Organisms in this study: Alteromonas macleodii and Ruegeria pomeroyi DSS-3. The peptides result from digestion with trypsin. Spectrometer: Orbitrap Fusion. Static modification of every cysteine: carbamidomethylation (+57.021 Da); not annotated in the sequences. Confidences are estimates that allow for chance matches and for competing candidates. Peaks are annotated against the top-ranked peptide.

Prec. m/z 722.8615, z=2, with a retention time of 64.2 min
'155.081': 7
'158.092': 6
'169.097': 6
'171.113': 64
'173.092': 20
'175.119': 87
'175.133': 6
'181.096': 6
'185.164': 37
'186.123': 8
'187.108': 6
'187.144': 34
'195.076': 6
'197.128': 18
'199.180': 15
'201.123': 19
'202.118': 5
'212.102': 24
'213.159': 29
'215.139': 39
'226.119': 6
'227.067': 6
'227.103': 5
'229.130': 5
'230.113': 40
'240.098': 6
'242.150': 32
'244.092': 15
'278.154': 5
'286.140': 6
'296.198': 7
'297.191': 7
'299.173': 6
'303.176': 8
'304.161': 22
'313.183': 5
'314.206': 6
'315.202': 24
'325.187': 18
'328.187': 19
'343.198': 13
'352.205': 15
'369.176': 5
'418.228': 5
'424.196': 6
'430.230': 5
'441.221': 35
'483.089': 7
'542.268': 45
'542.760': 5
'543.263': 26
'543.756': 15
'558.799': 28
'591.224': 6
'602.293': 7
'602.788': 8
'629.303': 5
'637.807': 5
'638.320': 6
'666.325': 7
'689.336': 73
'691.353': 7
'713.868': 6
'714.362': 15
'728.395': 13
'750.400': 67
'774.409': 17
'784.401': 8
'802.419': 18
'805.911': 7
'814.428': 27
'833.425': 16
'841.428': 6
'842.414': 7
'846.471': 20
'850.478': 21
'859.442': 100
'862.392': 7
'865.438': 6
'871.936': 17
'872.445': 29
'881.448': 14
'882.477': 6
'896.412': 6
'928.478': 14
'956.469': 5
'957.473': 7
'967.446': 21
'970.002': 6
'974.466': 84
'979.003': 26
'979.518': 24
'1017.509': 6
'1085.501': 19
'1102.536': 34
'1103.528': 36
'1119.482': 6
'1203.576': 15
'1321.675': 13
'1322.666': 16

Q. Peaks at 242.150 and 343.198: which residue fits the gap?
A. Gap: 101.048 | Match: threonine (T) | Residue mass: 101.048

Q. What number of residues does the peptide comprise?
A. Number of residues: 13.

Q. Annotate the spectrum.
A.
y1: 175.119
y2: 304.161
y3: 441.221
y4: 542.268
y5: 689.336
y6: 802.419
y7: 859.442
y8: 974.466
y9: 1102.536
y10: 1203.576
y10(2+): 602.293
y11(2+): 637.807
y12(2+): 666.325
b2: 171.113
b3: 242.150
b4: 343.198
y1-NH3: 158.092
y3-NH3: 424.196
y7-H2O: 841.428
y7-NH3: 842.414
y9-NH3: 1085.501
y9-H2O(2+): 542.760
b4-H2O: 325.187
a4: 315.202
internal-AT-H2O: 155.081
internal-AT: 173.092
internal-TQ-CO: 202.118
internal-TQ-H2O: 212.102
internal-TQ: 230.113
internal-QD: 244.092
internal-DGL: 286.140

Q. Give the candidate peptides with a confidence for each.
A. LGATQDGLFTHER (0.99)

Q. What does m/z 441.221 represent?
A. What appears at m/z 441.221 is y3, namely the last 3 residues (HER), charge 1+.

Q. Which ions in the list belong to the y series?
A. y1, y2, y3, y4, y5, y6, y7, y8, y9, y10, y11 and y12.

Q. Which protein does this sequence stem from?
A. Acetyltransferase, GNAT family (SPO3247, Q5LNF8, Ruegeria pomeroyi), residues 144 to 156.

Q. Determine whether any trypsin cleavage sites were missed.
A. There are none.